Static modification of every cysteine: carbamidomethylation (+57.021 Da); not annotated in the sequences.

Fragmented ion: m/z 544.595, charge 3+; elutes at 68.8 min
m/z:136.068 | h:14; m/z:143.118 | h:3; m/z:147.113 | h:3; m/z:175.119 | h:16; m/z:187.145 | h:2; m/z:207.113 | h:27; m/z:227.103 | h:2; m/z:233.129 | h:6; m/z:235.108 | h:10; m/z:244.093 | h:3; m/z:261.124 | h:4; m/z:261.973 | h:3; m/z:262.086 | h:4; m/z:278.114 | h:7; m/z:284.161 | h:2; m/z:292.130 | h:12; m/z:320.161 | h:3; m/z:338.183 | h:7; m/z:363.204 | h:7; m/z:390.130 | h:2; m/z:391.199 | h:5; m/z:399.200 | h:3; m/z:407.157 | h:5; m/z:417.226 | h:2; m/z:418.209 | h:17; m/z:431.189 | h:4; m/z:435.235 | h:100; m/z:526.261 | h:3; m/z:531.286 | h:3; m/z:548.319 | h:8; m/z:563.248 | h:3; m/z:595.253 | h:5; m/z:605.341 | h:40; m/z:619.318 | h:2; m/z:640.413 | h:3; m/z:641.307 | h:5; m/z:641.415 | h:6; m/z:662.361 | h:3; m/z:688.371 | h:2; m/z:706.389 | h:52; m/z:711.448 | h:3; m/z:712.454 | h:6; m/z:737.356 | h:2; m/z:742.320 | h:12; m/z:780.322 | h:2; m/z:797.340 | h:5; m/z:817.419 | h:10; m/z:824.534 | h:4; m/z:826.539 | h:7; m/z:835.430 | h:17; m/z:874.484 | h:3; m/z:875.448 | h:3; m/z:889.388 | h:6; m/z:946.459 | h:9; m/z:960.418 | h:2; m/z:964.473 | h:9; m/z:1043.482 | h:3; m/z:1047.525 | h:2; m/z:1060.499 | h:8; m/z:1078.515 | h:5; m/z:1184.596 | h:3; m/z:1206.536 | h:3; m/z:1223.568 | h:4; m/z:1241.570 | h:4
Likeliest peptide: AYGVYNEETGIPYR - near certain, 99%
PTMs: none; Formula: C74H106N18O24; Backbone bonds with an ion: 12 of 13; Neutral mass: 1630.763 Da; Order not shown by the fragments: A1-Y2
Annotation: y1 at 175.119, y2 at 338.183, y3 at 435.235, y4 at 548.319, y5 at 605.341, y6 at 706.389, y7 at 835.430, y8 at 964.473, y9 at 1078.515, y10 at 1241.570, b2 at 235.108, b3 at 292.130, b4 at 391.199, b7 at 797.340, y3-H2O at 417.226, y3-NH3 at 418.209, y6-H2O at 688.371, y7-H2O at 817.419, y8-H2O at 946.459, y9-H2O at 1060.499, y10-H2O at 1223.568, b7-NH3 at 780.322, a2 at 207.113, a4 at 363.204, internal-PY-CO at 233.129, internal-NE at 244.093, internal-PY at 261.124, internal-YN at 278.114, internal-YGV at 320.161, internal-YNE at 407.157

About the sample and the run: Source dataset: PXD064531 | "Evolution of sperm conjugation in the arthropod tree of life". Sample details: organism: Cuerna striata; material: spermatostyles (pooled from several males); extract: SDS-PAGE gel slice, in-gel tryptic digest; fraction: gel slice 3. Proteins were subjected to digestion with trypsin. Instrument: Orbitrap Fusion Lumos.